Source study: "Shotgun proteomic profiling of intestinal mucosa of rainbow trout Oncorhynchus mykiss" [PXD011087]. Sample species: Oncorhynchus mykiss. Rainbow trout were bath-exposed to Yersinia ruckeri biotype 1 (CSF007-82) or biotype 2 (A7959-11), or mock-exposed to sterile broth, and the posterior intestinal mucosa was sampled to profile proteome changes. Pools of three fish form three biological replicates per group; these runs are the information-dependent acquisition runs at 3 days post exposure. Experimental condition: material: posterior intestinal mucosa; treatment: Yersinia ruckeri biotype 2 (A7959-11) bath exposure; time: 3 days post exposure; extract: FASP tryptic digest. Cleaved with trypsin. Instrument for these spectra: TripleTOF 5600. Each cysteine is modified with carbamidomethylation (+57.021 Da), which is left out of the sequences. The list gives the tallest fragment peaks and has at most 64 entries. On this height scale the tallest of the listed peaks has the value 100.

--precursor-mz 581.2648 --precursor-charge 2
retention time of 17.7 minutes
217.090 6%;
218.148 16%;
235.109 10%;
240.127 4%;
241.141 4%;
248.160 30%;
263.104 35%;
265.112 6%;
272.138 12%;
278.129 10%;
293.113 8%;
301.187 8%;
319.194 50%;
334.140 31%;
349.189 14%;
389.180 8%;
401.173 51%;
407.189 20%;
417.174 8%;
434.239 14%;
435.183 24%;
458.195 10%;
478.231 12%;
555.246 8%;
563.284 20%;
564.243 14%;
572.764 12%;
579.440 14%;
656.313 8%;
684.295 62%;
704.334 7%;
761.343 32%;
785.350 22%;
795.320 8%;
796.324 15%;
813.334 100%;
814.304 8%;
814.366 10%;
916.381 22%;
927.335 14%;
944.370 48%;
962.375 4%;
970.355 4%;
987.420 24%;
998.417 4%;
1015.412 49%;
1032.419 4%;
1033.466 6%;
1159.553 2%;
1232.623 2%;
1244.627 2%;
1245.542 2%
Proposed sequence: REDGPEEMAK, 99%
Modified residues: none | Precursor mass error: +1.6 ppm | Intensity explained: 58% | Backbone bonds with an ion: 7 of 9 | Neutral mass: 1160.515 Da | Order not shown by the fragments: R1-D3
Peak assignments:
m/z 813.334: b7
m/z 684.295: b6
m/z 401.173: b3
m/z 1015.412: b9
m/z 944.370: b8
m/z 761.343: y7
m/z 334.140: b6-NH3(2+)
m/z 987.420: y9-H2O
m/z 916.381: a8
m/z 218.148: y2
m/z 796.324: b7-NH3
m/z 349.189: y3
m/z 927.335: b8-NH3
m/z 478.231: y4
m/z 458.195: b4
m/z 278.129: b5(2+)
m/z 555.246: b5
m/z 795.320: b7-H2O
m/z 704.334: y6